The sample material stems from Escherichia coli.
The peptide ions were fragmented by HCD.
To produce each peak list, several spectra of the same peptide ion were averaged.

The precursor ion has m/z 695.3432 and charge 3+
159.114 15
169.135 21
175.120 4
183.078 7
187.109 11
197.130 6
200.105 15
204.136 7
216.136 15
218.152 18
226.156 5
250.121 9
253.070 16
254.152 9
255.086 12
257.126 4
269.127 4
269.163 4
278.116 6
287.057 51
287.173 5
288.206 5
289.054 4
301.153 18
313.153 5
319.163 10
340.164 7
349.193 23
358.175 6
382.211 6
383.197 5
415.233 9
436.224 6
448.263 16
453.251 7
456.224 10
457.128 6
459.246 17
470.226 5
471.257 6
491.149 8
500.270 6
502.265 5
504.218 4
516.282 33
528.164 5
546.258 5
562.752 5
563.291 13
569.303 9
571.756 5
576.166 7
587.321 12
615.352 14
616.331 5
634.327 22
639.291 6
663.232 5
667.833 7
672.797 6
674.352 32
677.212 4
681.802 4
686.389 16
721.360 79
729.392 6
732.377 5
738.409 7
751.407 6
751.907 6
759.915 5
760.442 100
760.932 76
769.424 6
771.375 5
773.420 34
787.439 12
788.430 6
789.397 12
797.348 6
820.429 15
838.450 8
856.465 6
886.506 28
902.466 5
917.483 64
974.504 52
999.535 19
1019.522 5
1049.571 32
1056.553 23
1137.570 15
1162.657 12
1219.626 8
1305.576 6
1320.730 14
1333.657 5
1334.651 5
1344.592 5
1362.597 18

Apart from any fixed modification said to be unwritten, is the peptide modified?
Yes, the peptide is modified: carbamidomethylation on C10.

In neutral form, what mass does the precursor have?
2083.008 Da. Working: subtract the proton mass 1.00728 from the m/z, then multiply by 3.

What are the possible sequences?
SKAGASLATC[Carbamidomethyl]YGPVSADVMAK (99%)

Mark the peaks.
218.152,y2
349.193,y3
448.263,y4
563.291,y5
634.327,y6
721.360,y7
820.429,y8
917.483,y9
459.246,y9++
974.504,y10
1137.570,y11
216.136,b2
287.173,b3
415.233,b5
502.265,b6
615.352,b7
686.389,b8
787.439,b9
546.258,y5-NH3
269.163,b3-H2O
769.424,b9-H2O
200.105,int. AGA
254.152,int. GPV
470.226,int. PVSAD
569.303,int. PVSADV
788.430,b9 isotope

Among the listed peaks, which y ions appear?
y2, y3, y4, y5, y6, y7, y8, y9, y10 and y11.